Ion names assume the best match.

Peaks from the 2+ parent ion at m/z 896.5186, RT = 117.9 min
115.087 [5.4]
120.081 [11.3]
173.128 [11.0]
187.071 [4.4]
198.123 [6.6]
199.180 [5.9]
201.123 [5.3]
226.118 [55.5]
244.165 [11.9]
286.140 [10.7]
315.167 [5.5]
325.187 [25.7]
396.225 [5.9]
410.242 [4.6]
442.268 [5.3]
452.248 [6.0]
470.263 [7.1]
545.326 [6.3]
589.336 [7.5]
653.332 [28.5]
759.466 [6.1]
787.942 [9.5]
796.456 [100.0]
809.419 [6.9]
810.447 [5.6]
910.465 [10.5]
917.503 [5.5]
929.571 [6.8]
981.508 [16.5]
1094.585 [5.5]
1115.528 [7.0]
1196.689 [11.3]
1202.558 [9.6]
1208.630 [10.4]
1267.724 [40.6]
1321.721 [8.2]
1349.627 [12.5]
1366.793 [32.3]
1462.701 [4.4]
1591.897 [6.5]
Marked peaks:
a2+: 173.128
PQ-CO internal: 198.123
b2+: 201.123
PQ internal: 226.118
y2+: 244.165
STP internal: 286.140
PQV internal: 325.187
PQVA internal: 396.225
y5+: 545.326
y7+: 759.466
y16-NH3++: 787.942
y16++: 796.456
y9+: 929.571
y12+: 1196.689
y13+: 1267.724
y14+: 1366.793
y16+: 1591.897
Best hit: SIPQVAN(-nh3)GLGITILSTPK (possible)
Neutral mass: 1791.023 Da

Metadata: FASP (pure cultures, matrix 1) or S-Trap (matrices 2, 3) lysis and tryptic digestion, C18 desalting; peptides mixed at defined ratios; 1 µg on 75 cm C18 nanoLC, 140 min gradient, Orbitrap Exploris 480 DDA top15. The peptides result from digestion with trypsin. Mass spectrometer: Orbitrap Exploris 480. Fragmentation method: HCD.